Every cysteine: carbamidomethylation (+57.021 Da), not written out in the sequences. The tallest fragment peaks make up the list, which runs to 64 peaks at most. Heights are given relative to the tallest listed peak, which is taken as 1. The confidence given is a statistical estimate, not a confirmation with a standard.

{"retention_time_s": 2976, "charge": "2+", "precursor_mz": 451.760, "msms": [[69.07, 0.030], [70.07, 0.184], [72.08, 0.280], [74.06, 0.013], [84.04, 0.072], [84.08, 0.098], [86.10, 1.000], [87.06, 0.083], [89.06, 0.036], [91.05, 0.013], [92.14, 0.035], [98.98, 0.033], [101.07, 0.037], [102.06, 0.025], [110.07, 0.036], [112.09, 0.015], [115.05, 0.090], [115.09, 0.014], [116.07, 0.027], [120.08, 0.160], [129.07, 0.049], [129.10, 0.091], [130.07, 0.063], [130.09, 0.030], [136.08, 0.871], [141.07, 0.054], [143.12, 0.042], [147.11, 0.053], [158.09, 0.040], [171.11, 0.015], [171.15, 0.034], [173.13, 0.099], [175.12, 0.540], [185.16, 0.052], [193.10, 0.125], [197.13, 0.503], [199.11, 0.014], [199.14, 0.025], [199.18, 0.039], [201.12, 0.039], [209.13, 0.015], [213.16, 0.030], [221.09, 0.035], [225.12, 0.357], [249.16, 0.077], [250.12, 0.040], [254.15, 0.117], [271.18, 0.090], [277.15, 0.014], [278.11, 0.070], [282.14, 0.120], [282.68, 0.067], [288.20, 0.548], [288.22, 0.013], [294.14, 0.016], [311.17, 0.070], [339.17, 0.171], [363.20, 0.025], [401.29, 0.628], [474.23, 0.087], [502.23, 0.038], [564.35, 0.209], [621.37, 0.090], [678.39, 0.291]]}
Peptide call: [-17.0265]-QLGGYILR
Posterior probability: 99%
Modifications: cyclisation to pyroglutamate on the N-terminus; Elemental formula: C42H67N11O11; Theoretical neutral mass: 901.5022 Da; Intensity explained: 79%; Bond coverage: 6 of 7; Source protein: Probable tRNA sulfurtransferase (thiI, A3DEB6); Protein positions: 130-137; Species: Acetivibrio thermocellus; Neutral mass: 901.505 Da; Stretches of unproven order: Q1-L2
Annotation: 84.04: a1, 86.10: imm(L/I), 87.06: internal-GG-CO, 101.07: imm(Q), 112.09: imm(R-NH3), 115.05: internal-GG, 136.08: imm(Y), 143.12: internal-LG-CO, 158.09: y1-NH3, 171.11: internal-LG, 175.12: y1, 193.10: internal-GY-CO, 197.13: a2, 221.09: internal-GY, 225.12: b2, 249.16: internal-YI-CO, 254.15: a3, 271.18: y2-NH3, 277.15: internal-YI, 278.11: internal-GGY, 282.14: b3, 282.68: y4++, 288.20: y2, 311.17: a4, 339.17: b4, 401.29: y3, 474.23: a5, 502.23: b5, 564.35: y4, 621.37: y5, 678.39: y6

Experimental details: Sample conditions: organism: SEM1b microbial consortium (Ruminiclostridium thermocellum, Coprothermobacter proteolyticus, Methanothermobacter thermautotrophicus and others); material: cells from culture; medium: spruce cellulose medium; time: 23 h. The proteins had been digested by trypsin. Spectra were recorded on Q Exactive using HCD fragmentation.